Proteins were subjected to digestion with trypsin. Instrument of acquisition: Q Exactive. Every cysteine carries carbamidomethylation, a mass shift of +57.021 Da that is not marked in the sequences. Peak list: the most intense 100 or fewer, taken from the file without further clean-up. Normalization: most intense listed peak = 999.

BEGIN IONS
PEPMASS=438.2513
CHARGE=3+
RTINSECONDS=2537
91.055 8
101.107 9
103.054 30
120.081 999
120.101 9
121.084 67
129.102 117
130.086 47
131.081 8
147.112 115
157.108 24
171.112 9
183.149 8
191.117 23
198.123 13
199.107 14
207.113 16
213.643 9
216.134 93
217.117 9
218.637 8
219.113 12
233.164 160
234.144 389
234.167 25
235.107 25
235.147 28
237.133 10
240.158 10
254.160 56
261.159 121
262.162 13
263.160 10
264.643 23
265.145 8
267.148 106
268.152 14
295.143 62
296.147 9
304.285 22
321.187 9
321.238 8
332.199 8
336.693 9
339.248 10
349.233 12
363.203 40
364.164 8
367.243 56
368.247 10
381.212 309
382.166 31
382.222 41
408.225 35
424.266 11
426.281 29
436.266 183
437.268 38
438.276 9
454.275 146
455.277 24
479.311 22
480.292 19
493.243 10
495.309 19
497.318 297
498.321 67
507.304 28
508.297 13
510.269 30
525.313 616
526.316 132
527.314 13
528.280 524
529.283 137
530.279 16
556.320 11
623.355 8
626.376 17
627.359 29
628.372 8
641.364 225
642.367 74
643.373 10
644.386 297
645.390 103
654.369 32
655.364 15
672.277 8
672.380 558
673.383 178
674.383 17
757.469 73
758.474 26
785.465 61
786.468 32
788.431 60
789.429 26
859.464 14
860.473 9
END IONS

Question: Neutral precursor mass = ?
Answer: By the relation M = (m/z − 1.00728) × 3, M is 1311.732 Da.

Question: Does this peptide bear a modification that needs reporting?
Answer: No, none.

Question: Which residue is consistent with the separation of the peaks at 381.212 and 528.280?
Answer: Observed difference: 147.068. Matching residue: phenylalanine (F). Residue mass: 147.068.

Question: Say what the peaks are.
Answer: 147.112 (y1); 234.144 (y2); 381.212 (y3); 528.280 (y4); 264.643 (y4^2); 641.364 (y5); 321.187 (y5^2); 788.431 (y6); 859.464 (y7); 254.160 (b2); 367.243 (b3); 454.275 (b4); 525.313 (b5); 263.160 (b5^2); 672.380 (b6); 336.693 (b6^2); 785.465 (b7); 129.102 (y1-H2O); 130.086 (y1-NH3); 216.134 (y2-H2O); 217.117 (y2-NH3); 363.203 (y3-H2O); 510.269 (y4-H2O); 623.355 (y5-H2O); 237.133 (b2-NH3); 349.233 (b3-H2O); 436.266 (b4-H2O); 218.637 (b4-H2O^2); 507.304 (b5-H2O); 654.369 (b6-H2O); 339.248 (a3); 426.281 (a4); 497.318 (a5); 644.386 (a6); 757.469 (a7); 191.117 (int(AF-CO)); 207.113 (int(FS-CO)); 219.113 (int(AF)); 233.164 (int(FI-CO)); 235.107 (int(FS)); 261.159 (int(FI)); 267.148 (int(FF-CO)); 295.143 (int(FF)); 332.199 (int(AFI)); 408.225 (int(FIF)); 101.107 (imm. K); 120.081 (imm. F); 121.084 (imm. F 13C); 234.167 (int(FI-CO) 13C); 235.147 (y2 13C); 262.162 (int(FI) 13C); 265.145 (y4^2 13C); 268.152 (int(FF-CO) 13C); 296.147 (int(FF) 13C); 368.247 (b3 13C); 437.268 (b4-H2O 13C); 438.276 (b4-H2O 13C2); 455.277 (b4 13C); 498.321 (a5 13C); 526.316 (b5 13C); 527.314 (b5 13C2); 529.283 (y4 13C); 642.367 (y5 13C); 643.373 (y5 13C2); 645.390 (a6 13C); 673.383 (b6 13C); 674.383 (b6 13C2); 758.474 (a7 13C); 786.468 (b7 13C); 789.429 (y6 13C); 860.473 (y7 13C)

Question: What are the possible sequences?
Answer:
- RPLSAFIFFSK (prob. 0.99)

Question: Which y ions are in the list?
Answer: y1, y2, y3, y4, y5, y6 and y7.

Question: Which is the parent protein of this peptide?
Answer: HMG (High mobility group) box domain-containing protein (TGGT1_210408, S7UPQ8), residues 22 to 32.